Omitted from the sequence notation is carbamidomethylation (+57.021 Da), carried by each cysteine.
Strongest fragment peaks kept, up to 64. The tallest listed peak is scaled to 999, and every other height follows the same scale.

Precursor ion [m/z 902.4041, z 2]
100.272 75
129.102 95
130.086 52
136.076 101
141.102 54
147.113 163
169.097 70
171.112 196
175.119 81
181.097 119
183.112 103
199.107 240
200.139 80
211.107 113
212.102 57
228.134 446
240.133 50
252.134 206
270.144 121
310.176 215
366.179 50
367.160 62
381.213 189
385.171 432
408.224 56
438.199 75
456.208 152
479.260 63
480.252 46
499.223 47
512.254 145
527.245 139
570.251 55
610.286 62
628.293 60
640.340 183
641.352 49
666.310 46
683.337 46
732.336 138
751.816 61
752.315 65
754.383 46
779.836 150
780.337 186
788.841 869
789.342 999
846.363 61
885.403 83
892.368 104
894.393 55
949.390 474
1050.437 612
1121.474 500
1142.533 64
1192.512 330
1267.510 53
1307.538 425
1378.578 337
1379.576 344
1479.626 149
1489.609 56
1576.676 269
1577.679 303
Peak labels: y15²⁺ iso1 (789.342), y15²⁺ (788.841), y9 (1050.437), y10 (1121.474), y8 (949.390), b2 (228.134), internal PTAD (385.171), y12 (1307.538), y13 iso1 (1379.576), y13 (1378.578), y11 (1192.512), y15 iso1 (1577.679), y15 (1576.676), internal PT (199.107), y2 (310.176), internal PTA-H2O (252.134), internal PT-CO (171.112), y3 (381.213), y15-H2O²⁺ iso1 (780.337), y1 (147.113), internal PTADA (456.208), y15-H2O²⁺ (779.836), y14 (1479.626), y4 (512.254), internal PTADAA (527.245), y6 (732.336), internal PTA (270.144), internal PT-H2O (181.097), b2-NH3 (211.107), y7 (892.368), imm Y (136.076), y1-H2O (129.102), a2 (200.139), b5-H2O (479.260), internal NP (212.102), b4-H2O (408.224), y1-NH3 (130.086), b7-NH3 (666.310), b7 (683.337)
Top candidate: INPTADAATGCGYMAYK
Est. probability: 0.99
Elemental formula: C77H118N20O26S2; Explained intensity: 85%; Bonds covered: 14 of 16; Precursor neutral mass: 1802.794 Da

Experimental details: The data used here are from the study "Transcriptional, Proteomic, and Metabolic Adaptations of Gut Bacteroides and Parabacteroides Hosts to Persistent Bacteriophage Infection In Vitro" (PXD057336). The peptides come from proteins digested with trypsin. For these measurements the instrument was Orbitrap Exploris 480 and fragmentation was done by HCD.